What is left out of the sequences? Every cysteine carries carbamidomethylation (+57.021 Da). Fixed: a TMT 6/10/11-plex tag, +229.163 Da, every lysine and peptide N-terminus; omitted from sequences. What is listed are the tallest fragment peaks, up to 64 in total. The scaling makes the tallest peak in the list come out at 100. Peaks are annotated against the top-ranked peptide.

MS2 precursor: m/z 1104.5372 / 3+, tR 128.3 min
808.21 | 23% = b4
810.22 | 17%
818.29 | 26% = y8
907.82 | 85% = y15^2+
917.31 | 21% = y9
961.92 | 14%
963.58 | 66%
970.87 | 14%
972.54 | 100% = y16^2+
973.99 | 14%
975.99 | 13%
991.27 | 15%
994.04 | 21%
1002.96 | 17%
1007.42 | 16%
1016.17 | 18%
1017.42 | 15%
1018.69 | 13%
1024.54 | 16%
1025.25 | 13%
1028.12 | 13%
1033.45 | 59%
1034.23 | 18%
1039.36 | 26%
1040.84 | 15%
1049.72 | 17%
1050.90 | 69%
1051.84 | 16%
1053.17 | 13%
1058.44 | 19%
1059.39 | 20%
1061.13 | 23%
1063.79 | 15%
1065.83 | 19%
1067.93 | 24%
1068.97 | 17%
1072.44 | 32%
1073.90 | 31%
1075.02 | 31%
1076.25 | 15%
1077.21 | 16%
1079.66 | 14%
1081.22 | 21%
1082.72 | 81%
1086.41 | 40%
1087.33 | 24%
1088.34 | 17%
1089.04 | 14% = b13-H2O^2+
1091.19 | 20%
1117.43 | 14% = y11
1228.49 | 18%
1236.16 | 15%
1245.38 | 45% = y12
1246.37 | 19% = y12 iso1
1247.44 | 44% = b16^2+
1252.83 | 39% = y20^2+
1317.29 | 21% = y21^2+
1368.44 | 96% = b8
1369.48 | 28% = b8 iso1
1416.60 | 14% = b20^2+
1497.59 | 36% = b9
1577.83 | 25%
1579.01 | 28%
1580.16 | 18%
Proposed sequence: CCEEWVCDEPKDQTVVGPALAAYR
Certainty: 99%
PTMs: only the fixed ones
Elemental formula: C137[13C]8H225N35[15N]2O45S3
Theoretical neutral mass: 3310.5827 Da
Precursor error: +2.1 ppm
Share of listed intensity explained: 36%
Cleavages seen: 9 of 23
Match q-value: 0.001
Organism: Homo sapiens
Residues the ladder does not order: C1-E3, W5-D8, P10-D12, T14-V15, G17-L20, A21-R24

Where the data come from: Species: Homo sapiens. Sample details: run type: fraction series; material: hiPSC-derived pancreatic endocrine cells and adult pancreatic islets (mixed in TMT pool); extract: basic pH reversed-phase peptide fraction. Proteolysis was carried out with trypsin. Spectra were acquired by CID fragmentation; the instrument was Orbitrap Fusion. The fragment scans are low resolution (about ±0.5 m/z).